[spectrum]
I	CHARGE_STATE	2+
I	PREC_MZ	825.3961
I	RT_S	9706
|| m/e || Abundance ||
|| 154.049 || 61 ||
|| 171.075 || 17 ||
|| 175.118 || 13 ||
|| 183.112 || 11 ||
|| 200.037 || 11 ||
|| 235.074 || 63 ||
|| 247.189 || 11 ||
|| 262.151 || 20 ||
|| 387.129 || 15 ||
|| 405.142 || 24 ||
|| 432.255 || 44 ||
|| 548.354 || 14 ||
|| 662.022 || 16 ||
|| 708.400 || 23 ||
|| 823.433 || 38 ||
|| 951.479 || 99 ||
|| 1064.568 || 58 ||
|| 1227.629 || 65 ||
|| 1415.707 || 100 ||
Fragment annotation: y1 +R = 175.118 | y2 +S = 262.151 | y4 +GL = 432.255 | y6 +YL = 708.400 | y7 +D = 823.433 | y8 +Q = 951.479 | y9 +I = 1064.568 | y10 +Y = 1227.629 | y12 +ST = 1415.707 | b2 +SM(ox) = 235.074 | b2-CH4SO = 171.075 | b4-H2O = 405.142
Rank 1: SM(ox)STYIQDYLGLSR
Estimated probability: 0.99
Molecular formula: C71H112N18O25S | Calculated mass: 1648.7767 Da | Error: +0.6 ppm | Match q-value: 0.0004 | Observed mass: 1648.778 Da

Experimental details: The sample: organism: Trichodesmium; material: colonies of mixed morphology; setting: open ocean surface, subtropical Atlantic; extract: SDS protein extract, tryptic digest. Protein cleavage by trypsin. Acquisition was done on Q Exactive HF.